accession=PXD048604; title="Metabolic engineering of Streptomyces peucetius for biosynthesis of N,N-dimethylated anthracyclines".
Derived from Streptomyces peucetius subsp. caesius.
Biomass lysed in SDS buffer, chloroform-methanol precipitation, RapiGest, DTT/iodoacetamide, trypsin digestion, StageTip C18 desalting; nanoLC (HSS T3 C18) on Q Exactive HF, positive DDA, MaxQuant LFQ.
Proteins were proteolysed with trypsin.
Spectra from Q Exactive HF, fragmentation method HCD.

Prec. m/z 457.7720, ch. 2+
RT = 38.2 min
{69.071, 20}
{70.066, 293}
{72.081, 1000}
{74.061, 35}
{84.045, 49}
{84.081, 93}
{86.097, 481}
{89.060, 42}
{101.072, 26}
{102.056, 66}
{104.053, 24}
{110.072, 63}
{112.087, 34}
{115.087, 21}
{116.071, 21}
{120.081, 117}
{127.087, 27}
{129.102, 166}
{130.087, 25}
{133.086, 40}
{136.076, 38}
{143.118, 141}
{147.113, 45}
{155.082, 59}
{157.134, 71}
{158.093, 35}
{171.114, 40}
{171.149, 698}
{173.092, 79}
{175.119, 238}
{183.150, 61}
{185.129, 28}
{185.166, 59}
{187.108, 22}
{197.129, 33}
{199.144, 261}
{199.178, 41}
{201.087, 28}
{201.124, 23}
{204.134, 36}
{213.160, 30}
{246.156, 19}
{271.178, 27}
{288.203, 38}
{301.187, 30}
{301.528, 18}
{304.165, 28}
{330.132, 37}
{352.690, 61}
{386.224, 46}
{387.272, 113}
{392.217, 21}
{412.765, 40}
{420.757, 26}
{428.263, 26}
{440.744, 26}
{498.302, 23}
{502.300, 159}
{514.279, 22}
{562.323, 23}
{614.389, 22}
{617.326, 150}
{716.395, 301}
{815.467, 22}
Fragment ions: y1 at 175.12, y2 at 288.20, y3 at 387.27, y4 at 502.30, y5 at 617.33, y6 at 716.40, y7 at 815.47, b2 at 199.14, y1-NH3 at 158.09, y2-NH3 at 271.18, a2 at 171.15, int(VL-CO) at 185.17, int(VL) at 213.16, int(VDD) at 330.13, V immonium at 72.08, L/I immonium at 86.10, R-NH3 immonium at 112.09
Call: VVVDDVLR [99%]
Formula: C40H71N11O13
Matched intensity: 62%
Bonds covered: 7 of 7
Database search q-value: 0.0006